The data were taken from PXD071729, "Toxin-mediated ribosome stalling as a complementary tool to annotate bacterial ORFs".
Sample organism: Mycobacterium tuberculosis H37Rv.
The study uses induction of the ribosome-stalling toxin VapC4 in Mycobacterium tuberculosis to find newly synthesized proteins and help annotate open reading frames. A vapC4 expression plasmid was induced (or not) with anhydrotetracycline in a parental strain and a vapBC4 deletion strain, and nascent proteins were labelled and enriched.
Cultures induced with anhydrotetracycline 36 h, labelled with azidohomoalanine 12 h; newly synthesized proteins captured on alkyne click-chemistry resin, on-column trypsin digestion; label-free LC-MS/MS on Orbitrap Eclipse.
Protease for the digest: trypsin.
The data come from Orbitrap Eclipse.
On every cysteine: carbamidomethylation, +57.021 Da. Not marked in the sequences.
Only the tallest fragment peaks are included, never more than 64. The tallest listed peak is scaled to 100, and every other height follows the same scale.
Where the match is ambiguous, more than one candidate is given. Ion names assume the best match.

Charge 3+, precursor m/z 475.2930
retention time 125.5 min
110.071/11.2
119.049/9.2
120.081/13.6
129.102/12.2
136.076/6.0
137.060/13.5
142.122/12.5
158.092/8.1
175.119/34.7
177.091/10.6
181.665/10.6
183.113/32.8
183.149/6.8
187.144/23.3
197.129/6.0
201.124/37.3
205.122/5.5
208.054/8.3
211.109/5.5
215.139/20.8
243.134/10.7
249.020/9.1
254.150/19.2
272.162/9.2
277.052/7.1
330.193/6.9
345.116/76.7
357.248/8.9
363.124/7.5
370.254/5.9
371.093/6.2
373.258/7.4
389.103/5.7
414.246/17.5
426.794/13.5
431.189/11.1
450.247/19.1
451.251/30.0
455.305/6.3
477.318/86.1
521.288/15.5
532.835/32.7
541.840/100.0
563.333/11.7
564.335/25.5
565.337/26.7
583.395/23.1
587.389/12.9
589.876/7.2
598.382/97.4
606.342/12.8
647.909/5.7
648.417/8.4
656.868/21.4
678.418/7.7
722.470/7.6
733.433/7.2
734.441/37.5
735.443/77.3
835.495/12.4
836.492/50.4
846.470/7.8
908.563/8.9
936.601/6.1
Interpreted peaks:
175.119	y1
373.258	y3
583.395	y5
370.254	y6^2
426.794	y7^2
477.318	y8^2
541.840	y9^2
598.382	y10^2
158.092	y1-NH3
722.470	y6-NH3
936.601	y8-NH3
532.835	y9-H2O^2
211.109	b2-H2O
201.124	a2
Putative IDs:
- EVLETIRPIVVR | 99%
PTMs: none | Formula: C64H114N18O18 | Monoisotopic mass: 1422.8558 Da | Mass error: +0.9 ppm | Bond coverage: 8 of 11 | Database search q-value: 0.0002 | Protein match: ECF RNA polymerase sigma factor SigD (sigD, P9WGG9) | Protein positions: 46-57 | Neutral mass: 1422.857 Da | Order not fixed by the main ion series: E1-V2, P8-I9